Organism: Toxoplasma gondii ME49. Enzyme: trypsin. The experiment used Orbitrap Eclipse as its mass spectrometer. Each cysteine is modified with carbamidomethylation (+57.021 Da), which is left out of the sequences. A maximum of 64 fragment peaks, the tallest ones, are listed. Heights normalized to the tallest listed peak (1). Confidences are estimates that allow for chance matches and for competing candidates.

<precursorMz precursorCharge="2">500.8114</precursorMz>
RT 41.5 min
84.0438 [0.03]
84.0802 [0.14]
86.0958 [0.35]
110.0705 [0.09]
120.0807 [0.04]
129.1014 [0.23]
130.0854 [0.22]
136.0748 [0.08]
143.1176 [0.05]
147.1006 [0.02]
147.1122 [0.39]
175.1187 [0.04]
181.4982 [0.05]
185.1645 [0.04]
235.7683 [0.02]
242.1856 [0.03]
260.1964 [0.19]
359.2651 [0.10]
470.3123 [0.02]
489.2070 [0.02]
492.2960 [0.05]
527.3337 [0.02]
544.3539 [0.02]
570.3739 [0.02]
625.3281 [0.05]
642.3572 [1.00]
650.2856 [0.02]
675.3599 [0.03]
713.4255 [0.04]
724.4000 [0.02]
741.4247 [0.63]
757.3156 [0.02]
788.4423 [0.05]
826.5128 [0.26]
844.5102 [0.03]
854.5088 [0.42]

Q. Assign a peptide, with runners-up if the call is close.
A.
  RLTVGDVLK - confident, 99%

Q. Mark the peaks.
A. y(1) (147.1122) | y(2) (260.1964) | y(3) (359.2651) | y(8) (844.5102) | b(4) (470.3123) | b(5) (527.3337) | b(6) (642.3572) | b(7) (741.4247) | b(8) (854.5088) | y(1)-H2O (129.1014) | y(1)-NH3 (130.0854) | y(2)-H2O (242.1856) | y(7)-H2O (713.4255) | b(6)-NH3 (625.3281) | b(7)-NH3 (724.4000) | a(8) (826.5128) | precursor-NH3²⁺ (492.2960) | immonium K-NH3 (84.0802) | immonium L/I (86.0958)

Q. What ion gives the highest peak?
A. mz=642.3572; ion=b(6); description=the first 6 residues (RLTVGD), charge 1+

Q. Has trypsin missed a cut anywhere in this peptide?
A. n = 1; after R1.